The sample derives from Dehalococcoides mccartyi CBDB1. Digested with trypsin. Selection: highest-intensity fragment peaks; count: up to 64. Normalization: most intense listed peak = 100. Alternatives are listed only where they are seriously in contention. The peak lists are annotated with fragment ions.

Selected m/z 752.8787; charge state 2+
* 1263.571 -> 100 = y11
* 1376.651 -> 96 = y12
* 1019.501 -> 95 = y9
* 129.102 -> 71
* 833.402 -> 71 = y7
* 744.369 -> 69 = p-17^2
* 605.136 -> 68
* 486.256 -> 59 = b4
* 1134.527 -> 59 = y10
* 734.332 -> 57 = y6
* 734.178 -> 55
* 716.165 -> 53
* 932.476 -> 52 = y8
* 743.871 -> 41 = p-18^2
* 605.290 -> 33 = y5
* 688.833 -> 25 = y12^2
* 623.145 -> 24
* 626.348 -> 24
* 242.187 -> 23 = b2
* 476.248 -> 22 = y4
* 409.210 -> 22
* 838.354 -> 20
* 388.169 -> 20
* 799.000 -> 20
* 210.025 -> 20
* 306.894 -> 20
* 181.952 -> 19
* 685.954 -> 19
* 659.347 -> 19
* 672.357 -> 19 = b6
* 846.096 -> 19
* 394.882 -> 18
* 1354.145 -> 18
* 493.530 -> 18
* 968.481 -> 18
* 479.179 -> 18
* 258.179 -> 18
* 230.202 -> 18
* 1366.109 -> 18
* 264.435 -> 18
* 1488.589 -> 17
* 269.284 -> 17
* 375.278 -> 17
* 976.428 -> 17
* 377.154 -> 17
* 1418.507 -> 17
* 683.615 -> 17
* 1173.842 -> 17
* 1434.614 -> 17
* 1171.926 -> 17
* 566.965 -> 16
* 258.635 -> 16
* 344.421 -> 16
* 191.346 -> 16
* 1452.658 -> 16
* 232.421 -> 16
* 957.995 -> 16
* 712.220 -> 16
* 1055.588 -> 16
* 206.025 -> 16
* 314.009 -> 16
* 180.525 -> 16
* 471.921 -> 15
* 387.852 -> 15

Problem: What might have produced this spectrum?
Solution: KLEDSVVEEETAR
ID confidence: almost certain